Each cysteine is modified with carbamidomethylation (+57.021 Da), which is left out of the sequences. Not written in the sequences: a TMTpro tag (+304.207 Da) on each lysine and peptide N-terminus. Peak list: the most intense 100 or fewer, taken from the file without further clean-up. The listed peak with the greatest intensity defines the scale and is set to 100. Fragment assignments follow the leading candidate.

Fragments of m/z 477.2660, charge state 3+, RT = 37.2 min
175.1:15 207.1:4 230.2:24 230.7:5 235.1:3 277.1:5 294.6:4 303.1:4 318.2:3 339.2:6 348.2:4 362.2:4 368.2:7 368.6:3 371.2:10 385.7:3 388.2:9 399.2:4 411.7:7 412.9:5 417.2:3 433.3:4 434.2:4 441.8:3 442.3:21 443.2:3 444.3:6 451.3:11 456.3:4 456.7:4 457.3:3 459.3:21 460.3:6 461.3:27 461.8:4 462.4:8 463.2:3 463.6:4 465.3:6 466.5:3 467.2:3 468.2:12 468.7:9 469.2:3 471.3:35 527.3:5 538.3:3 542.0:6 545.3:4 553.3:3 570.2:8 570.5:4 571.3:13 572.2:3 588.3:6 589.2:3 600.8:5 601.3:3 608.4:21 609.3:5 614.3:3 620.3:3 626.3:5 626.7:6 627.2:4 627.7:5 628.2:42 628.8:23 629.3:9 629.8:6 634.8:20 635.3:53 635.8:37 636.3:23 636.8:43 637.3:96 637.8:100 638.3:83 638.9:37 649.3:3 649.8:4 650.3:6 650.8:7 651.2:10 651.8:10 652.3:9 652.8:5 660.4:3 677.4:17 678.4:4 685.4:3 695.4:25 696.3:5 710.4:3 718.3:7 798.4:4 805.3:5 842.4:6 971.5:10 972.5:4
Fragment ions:
ion	m/z
y1 +R	175.1
y3 +GR	388.2
y4 +A	459.3
y4²⁺	230.2
y5 +E	588.3
y5²⁺	294.6
y6²⁺ +F	368.2
y7²⁺ +S	411.7
b1 +G	362.2
b2 +V	461.3
b3 +F	608.4
b4 +S	695.4
b5 +F	842.4
b6 +E	971.5
b9²⁺ +AGR	628.2
y3-NH3	371.2
y4-NH3	442.3
y5-NH3	571.3
b4-H2O	677.4
a2	433.3
precursor-H2O³⁺	471.3
y4 13C	460.3
y5-NH3 13C	572.2
y5 13C	589.2
b3 13C	609.3
b4-H2O 13C	678.4
b4 13C	696.3
b6 13C	972.5
Peptide call: GVFSFEAGRR (confidence 99%)
Mods: only the fixed ones
Molecular formula: C58[13C]7H101N17[15N]2O17
Theoretical neutral mass: 1428.7798 Da
Mass error: -2.6 ppm
Explained intensity: 30%
Backbone bonds with an ion: 8 of 9
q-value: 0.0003
Source protein: Docking protein 3 (DOK3, Q7L591)
Location: 272-281
Protein's organism: Homo sapiens
Measured neutral mass: 1428.776 Da

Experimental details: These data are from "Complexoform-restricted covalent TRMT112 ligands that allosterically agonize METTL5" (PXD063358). Organism of origin: Homo sapiens. Sample details: strain: Ramos; material: cells; extract: streptavidin enrichment of probe-labelled proteins (protein-directed ABPP); method: TMT multiplex, MS3, Orbitrap; multiplexed conditions: DMSO or competitors FWG-1A, FWG-1B, FWG-2A, FWG-2B (50 µM, 3 h) followed by alkyne probes FWG-3A, FWG-3B, FWG-4A, FWG-4B (10 µM, 1 h); fraction: 09. The peptides result from digestion with trypsin. Tandem mass spectra were obtained by CID. Expect fragment mass errors of up to 0.5 m/z.